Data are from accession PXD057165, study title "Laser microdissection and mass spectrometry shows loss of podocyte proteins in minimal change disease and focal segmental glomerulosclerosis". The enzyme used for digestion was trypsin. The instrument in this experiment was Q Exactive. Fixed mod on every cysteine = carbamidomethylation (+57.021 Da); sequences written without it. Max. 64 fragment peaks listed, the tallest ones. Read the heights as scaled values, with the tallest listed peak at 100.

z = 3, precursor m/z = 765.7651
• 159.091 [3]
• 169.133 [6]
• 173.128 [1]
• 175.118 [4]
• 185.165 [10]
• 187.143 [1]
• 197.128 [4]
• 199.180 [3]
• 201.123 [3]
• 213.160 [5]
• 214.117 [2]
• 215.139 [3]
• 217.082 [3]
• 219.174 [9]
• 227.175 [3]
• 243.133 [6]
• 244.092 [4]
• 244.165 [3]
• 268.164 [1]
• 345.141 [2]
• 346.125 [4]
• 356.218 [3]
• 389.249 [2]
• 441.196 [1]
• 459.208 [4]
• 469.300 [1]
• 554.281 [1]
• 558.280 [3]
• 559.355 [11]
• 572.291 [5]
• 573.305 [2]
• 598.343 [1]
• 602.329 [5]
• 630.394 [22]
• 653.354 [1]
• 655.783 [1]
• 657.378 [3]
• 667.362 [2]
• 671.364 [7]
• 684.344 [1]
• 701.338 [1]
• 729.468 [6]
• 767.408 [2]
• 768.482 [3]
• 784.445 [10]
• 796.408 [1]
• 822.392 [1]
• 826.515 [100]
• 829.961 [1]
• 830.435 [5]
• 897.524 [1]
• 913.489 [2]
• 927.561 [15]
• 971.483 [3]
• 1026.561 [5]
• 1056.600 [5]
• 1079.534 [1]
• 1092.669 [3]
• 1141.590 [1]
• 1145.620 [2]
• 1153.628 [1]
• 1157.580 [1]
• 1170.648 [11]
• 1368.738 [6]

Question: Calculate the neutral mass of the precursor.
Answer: 2294.273 Da, calculated as (m/z − 1.00728) × 3.

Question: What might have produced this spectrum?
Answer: LVSEELLLEVNETPVAGLTIR
Probability: 0.99

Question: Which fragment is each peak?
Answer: 826.52 is y8, 630.39 is y6, 927.56 is y9, 559.36 is y5, 1170.65 is y11, 784.45 is b7, 185.17 is a2, 671.36 is b6, 729.47 is y7, 169.13 is internal-PV-CO, 243.13 is internal-EL, 1368.74 is b12, 1056.60 is y10, 1026.56 is b9, 213.16 is b2, 459.21 is internal-SEEL, 244.09 is internal-NE, 346.13 is internal-SEE, 197.13 is internal-PV, 175.12 is y1, 199.18 is internal-LL-CO, 215.14 is internal-LT, 227.18 is internal-LL, 217.08 is internal-SE, 356.22 is internal-ELL, 558.28 is b5, 345.14 is internal-NET, 389.25 is y3, 214.12 is internal-VN, 469.30 is internal-ELLL, 653.35 is b6-H2O, 897.52 is b8, 187.14 is internal-LT-CO, 268.16 is internal-PVA, 1153.63 is y11-NH3

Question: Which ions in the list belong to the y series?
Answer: y1, y3, y5, y6, y7, y8, y9, y10 and y11.